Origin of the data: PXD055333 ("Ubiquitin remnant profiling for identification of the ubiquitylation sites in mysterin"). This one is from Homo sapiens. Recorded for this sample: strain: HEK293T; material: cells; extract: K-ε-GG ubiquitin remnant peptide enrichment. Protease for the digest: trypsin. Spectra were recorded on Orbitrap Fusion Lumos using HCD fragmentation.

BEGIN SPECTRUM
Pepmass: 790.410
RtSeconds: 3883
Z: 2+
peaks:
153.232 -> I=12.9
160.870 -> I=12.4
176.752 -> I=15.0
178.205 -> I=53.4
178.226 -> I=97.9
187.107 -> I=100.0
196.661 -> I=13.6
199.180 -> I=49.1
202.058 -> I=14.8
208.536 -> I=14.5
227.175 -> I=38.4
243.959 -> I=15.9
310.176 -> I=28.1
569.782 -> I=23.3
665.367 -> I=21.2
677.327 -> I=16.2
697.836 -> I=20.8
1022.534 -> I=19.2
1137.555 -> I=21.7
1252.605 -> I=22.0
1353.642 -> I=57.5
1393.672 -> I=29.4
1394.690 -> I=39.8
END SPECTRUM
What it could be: {"LLTDDGNK(+114.04)WLYK": "probable"}
Chemical formula: C72H110N18O22 | Calculated monoisotopic mass: 1578.8042 Da | Backbone bonds with an ion: 5 of 11 | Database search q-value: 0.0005 | Source protein: 26S proteasome non-ATPase regulatory subunit 2 (PSMD2, Q13200) | Residues: 390-401 | Organism: Homo sapiens | Neutral mass: 1578.805 Da | Order not fixed by the main ion series: G6-L10, Y11-K12
Annotation: y2+ +YK 310.176 | y7+ 1022.534 | y8+ +D 1137.555 | y9+ +D 1252.605 | y10+ +T 1353.642 | y10++ 677.327 | b2+ +LL 227.175 | a2+ 199.180